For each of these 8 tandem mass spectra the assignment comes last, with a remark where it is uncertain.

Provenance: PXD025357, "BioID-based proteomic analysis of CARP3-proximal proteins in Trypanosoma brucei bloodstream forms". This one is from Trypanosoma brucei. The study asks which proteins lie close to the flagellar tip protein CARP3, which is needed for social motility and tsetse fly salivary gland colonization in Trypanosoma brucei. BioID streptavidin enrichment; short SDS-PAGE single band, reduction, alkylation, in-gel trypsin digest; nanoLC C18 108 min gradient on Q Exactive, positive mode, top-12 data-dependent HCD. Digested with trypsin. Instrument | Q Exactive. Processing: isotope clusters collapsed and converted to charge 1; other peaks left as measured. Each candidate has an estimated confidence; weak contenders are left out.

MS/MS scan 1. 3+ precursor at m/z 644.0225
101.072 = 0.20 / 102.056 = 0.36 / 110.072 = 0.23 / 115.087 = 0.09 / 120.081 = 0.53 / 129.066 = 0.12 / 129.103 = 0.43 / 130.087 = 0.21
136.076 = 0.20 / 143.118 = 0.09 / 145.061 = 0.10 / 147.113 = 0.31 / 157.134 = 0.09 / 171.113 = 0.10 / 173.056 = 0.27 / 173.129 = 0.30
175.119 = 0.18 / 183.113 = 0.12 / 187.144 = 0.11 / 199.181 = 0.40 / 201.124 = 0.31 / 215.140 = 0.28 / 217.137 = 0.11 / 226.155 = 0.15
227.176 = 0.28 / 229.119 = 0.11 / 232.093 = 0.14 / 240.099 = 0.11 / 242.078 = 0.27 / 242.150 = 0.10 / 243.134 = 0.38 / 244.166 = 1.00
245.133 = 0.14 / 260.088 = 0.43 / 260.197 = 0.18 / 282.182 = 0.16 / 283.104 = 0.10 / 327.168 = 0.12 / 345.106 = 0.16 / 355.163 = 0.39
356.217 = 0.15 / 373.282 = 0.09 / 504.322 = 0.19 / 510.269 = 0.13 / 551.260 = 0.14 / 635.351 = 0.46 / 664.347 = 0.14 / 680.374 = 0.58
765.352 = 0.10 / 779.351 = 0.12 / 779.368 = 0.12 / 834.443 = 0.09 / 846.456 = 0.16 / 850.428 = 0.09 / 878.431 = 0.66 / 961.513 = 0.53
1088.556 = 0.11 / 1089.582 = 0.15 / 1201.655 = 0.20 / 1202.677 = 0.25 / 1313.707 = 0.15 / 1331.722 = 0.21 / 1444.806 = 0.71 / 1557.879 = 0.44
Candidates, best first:
* DGSLLLELQEFKEALPK [toss-up, 50%]
* DGSLLIELQEFKEALPK [toss-up, 50%]
The sequence fits with Ile and with Leu.
Explained peaks (best match): 101.072 -> immonium Q; 102.056 -> immonium E; 120.081 -> immonium F; 129.103 -> y1-H2O; 130.087 -> y1-NH3; 145.061 -> a2; 147.113 -> y1; 173.056 -> b2; 226.155 -> y2-H2O; 232.093 -> a3; 242.078 -> b3-H2O; 244.166 -> y2; 260.088 -> b3; 282.182 -> int(ALP); 355.163 -> b4-H2O; 356.217 -> int(LLE); 1202.677 -> y10; 1313.707 -> y11-H2O; 1331.722 -> y11; 1444.806 -> y12; 1557.879 -> y13

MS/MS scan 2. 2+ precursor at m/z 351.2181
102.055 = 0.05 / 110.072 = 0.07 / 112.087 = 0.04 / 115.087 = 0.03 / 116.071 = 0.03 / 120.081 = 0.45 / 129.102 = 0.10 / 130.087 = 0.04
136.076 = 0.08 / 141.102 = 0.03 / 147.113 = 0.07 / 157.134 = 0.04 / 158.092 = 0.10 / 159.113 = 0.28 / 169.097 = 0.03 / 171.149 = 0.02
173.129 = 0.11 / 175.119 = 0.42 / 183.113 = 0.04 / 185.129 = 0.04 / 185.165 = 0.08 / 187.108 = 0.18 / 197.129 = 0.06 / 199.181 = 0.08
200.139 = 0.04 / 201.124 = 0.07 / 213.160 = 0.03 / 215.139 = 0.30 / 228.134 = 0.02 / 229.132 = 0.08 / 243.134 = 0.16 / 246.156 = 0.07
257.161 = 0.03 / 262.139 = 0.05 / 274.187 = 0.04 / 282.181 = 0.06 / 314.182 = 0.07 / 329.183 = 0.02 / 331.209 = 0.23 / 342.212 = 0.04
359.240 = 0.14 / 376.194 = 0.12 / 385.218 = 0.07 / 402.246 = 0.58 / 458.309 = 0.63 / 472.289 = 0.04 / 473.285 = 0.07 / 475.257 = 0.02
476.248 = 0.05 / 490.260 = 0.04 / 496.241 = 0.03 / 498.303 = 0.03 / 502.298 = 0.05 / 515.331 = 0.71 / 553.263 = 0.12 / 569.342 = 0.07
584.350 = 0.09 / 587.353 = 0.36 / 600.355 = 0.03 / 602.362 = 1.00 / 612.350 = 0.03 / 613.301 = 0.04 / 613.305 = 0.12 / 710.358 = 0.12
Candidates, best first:
* VSLAGVR [near certain, 99%]
Explained peaks: 112.087 -> immonium R-NH3; 157.134 -> int(LA-CO); 158.092 -> y1-NH3; 159.113 -> a2; 169.097 -> b2-H2O; 173.129 -> int(SL-CO); 175.119 -> y1; 183.113 -> int(SL-H2O); 185.129 -> int(LA); 187.108 -> b2; 201.124 -> int(SL); 228.134 -> int(AGV); 257.161 -> y2-NH3; 274.187 -> y2; 282.181 -> b3-H2O; 314.182 -> y3-NH3; 329.183 -> int(SLAG); 331.209 -> y3; 342.212 -> precursor-H2O 2+; 385.218 -> y4-NH3; 402.246 -> y4; 498.303 -> y5-NH3; 515.331 -> y5; 584.350 -> y6-H2O; 602.362 -> y6

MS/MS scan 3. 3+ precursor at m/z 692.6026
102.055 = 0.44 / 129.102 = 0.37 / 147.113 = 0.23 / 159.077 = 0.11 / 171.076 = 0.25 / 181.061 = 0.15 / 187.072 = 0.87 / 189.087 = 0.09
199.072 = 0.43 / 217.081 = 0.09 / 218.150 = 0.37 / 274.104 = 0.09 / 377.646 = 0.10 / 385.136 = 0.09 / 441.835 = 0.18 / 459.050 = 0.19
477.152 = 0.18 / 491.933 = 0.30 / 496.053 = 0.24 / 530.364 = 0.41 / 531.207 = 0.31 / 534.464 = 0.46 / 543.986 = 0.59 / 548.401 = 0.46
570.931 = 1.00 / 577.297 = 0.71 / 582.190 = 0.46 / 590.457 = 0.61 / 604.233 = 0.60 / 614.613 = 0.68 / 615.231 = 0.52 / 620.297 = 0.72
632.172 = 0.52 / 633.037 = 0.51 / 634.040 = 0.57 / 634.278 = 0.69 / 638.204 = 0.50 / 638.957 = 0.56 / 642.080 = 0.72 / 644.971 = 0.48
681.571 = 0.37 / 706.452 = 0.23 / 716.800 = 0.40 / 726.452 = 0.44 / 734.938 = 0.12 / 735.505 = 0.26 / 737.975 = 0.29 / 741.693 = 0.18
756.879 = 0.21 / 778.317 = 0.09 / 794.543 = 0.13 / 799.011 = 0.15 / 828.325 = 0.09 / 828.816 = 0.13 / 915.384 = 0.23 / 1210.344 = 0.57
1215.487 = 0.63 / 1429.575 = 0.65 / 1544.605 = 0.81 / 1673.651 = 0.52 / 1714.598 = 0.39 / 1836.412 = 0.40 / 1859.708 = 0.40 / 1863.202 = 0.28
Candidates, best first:
* ESGEEDDVNADHDDGGSEAK [near certain, 99%]
Explained peaks: 102.055 -> a1; 129.102 -> y1-H2O; 147.113 -> y1; 189.087 -> a2; 199.072 -> b2-H2O; 217.081 -> b2; 218.150 -> y2; 274.104 -> b3; 385.136 -> b4-H2O; 778.317 -> y8; 828.325 -> y16-H2O 2+; 828.816 -> y16-NH3 2+; 915.384 -> y9; 1215.487 -> y12; 1429.575 -> y14; 1544.605 -> y15; 1673.651 -> y16; 1859.708 -> y18

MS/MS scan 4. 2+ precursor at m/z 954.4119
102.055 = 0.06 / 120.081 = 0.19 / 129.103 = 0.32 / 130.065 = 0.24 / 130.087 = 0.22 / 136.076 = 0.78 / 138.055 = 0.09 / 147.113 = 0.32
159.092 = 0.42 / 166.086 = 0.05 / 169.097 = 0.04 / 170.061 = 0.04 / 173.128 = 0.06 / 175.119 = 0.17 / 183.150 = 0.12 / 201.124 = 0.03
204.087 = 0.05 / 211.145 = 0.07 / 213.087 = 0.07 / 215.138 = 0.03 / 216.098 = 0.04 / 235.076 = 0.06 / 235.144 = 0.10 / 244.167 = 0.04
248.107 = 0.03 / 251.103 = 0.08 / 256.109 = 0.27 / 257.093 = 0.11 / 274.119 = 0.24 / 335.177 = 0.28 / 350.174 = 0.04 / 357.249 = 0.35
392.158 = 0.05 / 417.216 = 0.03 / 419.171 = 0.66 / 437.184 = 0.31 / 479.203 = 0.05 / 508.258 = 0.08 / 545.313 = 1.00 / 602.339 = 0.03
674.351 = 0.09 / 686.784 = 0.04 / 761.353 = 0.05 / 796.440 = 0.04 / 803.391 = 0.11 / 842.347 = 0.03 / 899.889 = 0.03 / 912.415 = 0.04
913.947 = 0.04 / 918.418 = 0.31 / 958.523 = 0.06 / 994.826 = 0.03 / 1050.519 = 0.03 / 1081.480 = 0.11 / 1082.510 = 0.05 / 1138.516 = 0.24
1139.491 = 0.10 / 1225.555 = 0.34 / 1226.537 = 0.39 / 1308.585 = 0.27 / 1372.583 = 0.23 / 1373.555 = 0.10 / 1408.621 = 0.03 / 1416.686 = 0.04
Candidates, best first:
* WSYVM[Oxidation]SGYDEEPLGMK [near certain, 99%]
Explained peaks: 102.055 -> immonium E; 129.103 -> y1-H2O; 130.087 -> y1-NH3; 136.076 -> immonium Y; 147.113 -> y1; 159.092 -> immonium W; 183.150 -> int(PL-CO); 211.145 -> int(PL); 235.076 -> int(M[Oxidation]S); 251.103 -> int(SY); 256.109 -> b2-H2O; 274.119 -> b2; 335.177 -> y3; 350.174 -> int(SYV); 419.171 -> b3-H2O; 437.184 -> b3; 545.313 -> y5; 674.351 -> y6; 686.784 -> y12 2+; 803.391 -> y7; 918.418 -> y8; 1081.480 -> y9; 1138.516 -> y10; 1225.555 -> y11; 1308.585 -> y12-CH4SO; 1372.583 -> y12

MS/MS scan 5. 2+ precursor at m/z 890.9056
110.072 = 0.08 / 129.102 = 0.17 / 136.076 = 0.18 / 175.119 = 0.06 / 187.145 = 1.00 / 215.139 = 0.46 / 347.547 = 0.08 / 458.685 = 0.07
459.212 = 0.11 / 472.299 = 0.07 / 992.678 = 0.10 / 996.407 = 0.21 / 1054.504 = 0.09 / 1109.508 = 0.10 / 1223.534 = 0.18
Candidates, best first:
* TLEDVNINMC[Carbamidomethyl]ESVEK [very likely, 90%]
Explained peaks: 129.102 -> y1-H2O; 187.145 -> a2; 215.139 -> b2; 459.212 -> b4; 996.407 -> y8; 1109.508 -> y9; 1223.534 -> y10

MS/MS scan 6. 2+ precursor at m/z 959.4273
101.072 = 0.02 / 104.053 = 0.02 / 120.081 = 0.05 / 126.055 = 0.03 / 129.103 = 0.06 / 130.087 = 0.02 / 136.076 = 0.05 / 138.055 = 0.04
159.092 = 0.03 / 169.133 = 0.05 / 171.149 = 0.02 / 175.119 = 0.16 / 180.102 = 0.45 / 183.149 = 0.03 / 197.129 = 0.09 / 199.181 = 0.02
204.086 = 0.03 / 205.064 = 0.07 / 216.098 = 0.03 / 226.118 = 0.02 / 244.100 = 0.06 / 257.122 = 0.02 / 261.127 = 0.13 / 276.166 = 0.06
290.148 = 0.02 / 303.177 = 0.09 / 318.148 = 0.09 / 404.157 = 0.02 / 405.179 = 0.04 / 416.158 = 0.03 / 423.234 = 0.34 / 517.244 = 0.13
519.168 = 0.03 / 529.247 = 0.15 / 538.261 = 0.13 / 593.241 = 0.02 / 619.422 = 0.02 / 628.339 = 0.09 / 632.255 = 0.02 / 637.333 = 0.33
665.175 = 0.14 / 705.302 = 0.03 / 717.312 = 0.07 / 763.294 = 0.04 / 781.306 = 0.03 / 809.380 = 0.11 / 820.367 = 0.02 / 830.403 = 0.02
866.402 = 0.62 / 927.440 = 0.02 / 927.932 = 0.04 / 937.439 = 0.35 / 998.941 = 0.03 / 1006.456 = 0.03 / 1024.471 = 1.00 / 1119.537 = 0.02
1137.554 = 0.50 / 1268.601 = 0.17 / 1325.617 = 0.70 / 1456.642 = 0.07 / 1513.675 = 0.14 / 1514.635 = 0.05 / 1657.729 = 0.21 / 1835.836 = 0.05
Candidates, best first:
* LM[Oxidation]GSGMGMLSAGGDVDFTR [near certain, 99%]
Explained peaks: 104.053 -> immonium M; 120.081 -> immonium F; 175.119 -> y1; 197.129 -> b2-CH4SO; 205.064 -> int(M[Oxidation]G); 216.098 -> int(SAG); 261.127 -> b2; 276.166 -> y2; 318.148 -> b3; 405.179 -> b4; 423.234 -> y3; 529.247 -> b6-CH4SO; 538.261 -> y4; 593.241 -> b6; 632.255 -> b7-H2O; 637.333 -> y5; 763.294 -> b8-H2O; 781.306 -> b8; 809.380 -> y7; 820.367 -> y17-H2O 2+; 866.402 -> y8; 937.439 -> y9; 1006.456 -> y10-H2O; 1024.471 -> y10; 1119.537 -> y11-H2O; 1137.554 -> y11; 1268.601 -> y12; 1325.617 -> y13; 1456.642 -> y14; 1513.675 -> y15; 1657.729 -> y17

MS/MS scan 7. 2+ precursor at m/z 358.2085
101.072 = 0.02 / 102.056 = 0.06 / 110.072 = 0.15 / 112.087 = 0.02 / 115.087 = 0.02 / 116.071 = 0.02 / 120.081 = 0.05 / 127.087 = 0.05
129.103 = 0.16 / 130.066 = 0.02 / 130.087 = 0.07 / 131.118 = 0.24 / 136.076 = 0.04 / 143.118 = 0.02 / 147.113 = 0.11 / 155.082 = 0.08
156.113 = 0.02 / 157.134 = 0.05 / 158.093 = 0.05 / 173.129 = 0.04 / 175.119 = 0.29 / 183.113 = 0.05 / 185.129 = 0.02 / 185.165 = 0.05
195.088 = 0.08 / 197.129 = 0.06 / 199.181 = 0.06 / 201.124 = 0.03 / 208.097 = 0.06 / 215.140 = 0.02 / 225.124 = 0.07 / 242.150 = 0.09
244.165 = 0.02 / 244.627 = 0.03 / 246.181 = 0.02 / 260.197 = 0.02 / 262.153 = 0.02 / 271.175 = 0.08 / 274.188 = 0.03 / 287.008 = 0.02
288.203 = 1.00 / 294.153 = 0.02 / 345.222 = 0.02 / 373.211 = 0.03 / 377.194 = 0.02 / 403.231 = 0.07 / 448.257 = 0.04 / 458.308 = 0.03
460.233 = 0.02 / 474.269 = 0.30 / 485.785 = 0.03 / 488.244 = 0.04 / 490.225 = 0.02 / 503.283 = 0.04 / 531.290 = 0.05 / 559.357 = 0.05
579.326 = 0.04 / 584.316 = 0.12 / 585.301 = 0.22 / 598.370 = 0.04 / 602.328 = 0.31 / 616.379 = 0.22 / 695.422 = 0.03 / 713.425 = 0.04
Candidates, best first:
* IAGALDR [very likely, 90%]
* IAGADLR [long shot, 5%]
Two adjacent residues could be the other way round.
Explained peaks (best match): 112.087 -> immonium R-NH3; 157.134 -> a2; 158.093 -> y1-NH3; 175.119 -> y1; 185.129 -> b2; 242.150 -> b3; 403.231 -> y3; 474.269 -> y4; 531.290 -> y5; 584.316 -> y6-H2O; 585.301 -> y6-NH3; 602.328 -> y6

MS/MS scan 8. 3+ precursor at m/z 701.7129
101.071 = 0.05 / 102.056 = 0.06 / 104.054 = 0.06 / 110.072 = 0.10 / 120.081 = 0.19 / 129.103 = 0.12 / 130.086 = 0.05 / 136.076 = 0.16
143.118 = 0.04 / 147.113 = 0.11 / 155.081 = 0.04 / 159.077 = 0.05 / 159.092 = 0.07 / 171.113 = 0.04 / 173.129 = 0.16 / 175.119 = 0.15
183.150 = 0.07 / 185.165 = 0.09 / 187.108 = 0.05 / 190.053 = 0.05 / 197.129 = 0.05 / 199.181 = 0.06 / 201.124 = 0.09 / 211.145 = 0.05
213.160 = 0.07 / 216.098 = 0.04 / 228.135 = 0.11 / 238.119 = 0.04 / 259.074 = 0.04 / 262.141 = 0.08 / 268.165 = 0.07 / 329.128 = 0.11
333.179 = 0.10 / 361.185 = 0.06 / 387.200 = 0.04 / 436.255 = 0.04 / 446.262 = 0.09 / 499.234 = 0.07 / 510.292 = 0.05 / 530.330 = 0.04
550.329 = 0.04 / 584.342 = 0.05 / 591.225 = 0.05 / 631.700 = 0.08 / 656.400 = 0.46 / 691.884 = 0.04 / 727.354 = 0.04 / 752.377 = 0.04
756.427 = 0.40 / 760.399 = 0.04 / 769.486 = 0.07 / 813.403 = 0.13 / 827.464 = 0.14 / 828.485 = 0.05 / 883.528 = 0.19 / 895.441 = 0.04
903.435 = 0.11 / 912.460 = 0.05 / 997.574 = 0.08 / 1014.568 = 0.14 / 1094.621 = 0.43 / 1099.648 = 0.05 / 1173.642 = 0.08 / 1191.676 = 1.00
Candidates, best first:
* VLNSVAPC[Carbamidomethyl]APPGIAPELLER [very likely, 90%]
Explained peaks: 102.056 -> immonium E; 175.119 -> y1; 185.165 -> a2; 213.160 -> b2; 268.165 -> int(VAP); 329.128 -> int(APC[Carbamidomethyl]); 436.255 -> int(PPGIA); 530.330 -> y4; 584.342 -> b6; 756.427 -> y6; 760.399 -> y14 2+; 827.464 -> y7; 895.441 -> b9-NH3; 912.460 -> b9; 997.574 -> y9; 1094.621 -> y10; 1191.676 -> y11